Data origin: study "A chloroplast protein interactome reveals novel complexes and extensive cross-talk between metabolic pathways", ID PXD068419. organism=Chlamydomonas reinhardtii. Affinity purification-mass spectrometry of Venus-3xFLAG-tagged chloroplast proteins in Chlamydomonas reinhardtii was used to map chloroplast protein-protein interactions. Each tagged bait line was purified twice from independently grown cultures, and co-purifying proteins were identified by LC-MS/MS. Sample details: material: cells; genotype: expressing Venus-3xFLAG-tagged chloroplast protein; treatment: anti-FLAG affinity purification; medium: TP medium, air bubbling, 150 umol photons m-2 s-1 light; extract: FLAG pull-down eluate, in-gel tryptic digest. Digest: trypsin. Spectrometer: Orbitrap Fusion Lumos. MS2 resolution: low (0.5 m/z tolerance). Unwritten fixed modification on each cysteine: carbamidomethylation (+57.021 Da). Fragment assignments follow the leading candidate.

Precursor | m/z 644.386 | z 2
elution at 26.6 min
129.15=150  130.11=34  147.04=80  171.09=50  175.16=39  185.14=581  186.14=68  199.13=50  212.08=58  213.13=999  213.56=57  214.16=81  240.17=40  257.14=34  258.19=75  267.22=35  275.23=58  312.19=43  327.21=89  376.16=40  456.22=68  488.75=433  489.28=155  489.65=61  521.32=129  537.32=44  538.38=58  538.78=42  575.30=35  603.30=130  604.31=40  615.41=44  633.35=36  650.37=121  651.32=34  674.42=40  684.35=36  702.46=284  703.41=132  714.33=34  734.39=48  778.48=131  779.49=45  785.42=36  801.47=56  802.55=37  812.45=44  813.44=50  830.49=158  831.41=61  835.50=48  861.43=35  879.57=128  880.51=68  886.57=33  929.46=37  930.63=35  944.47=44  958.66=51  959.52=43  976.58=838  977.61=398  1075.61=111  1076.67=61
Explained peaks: 129.15 -> y1-H2O; 147.04 -> y1; 185.14 -> a2; 213.13 -> b2; 257.14 -> y2-H2O; 258.19 -> y2-NH3; 275.23 -> y2; 312.19 -> b3; 488.75 -> y8 2+; 521.32 -> y4; 538.38 -> y9 2+; 633.35 -> y5-NH3; 650.37 -> y5; 651.32 -> y5 M+1; 778.48 -> y6; 779.49 -> y6 M+1; 861.43 -> y7-H2O; 879.57 -> y7; 880.51 -> y7 M+1; 886.57 -> a8; 976.58 -> y8; 977.61 -> y8 M+1; 1075.61 -> y9; 1076.67 -> y9 M+1
Hits: {"VLVPTKEFVQK": "99%"}
Modified residues: none; Chemical formula: C61H102N14O16; Calculated mass: 1286.7598 Da; Share of listed intensity explained: 65%; Neutral mass: 1286.757 Da; Residues the ladder does not order: V1-L2, F8-V9